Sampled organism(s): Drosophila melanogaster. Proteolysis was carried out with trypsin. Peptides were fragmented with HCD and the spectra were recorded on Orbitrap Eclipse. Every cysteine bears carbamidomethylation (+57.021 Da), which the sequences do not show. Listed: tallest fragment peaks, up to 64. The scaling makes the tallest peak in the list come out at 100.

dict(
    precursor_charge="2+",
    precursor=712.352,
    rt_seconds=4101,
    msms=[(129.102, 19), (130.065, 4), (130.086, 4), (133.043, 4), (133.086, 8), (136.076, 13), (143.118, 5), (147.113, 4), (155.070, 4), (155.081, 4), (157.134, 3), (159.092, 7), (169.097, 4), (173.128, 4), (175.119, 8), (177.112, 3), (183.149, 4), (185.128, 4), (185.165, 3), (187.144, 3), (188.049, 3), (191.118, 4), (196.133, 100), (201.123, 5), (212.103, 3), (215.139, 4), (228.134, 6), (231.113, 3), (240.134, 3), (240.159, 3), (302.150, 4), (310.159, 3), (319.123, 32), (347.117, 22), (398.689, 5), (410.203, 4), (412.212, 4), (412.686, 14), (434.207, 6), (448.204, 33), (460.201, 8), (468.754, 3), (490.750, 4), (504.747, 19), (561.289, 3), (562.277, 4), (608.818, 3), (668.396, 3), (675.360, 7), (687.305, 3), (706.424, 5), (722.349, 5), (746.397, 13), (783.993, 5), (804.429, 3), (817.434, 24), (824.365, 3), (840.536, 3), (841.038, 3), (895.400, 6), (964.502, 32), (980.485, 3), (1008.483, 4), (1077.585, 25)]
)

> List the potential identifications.
CWLFAALNCIR, probability 0.99

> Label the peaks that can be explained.
y8+	964.50
a2+	319.12
y9+	1077.59
y7+	817.43
b2+	347.12
y6+	746.40
b3+	460.20
y1+	175.12
Imm-W	159.09
y5+	675.36
y4+	562.28
a1+	133.04

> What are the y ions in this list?
y1, y4, y5, y6, y7, y8 and y9.

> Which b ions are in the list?
b2 and b3.

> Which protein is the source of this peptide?
Bleomycin hydrolase (Dmel\CG1440, X2JEJ0), residues 170 to 180.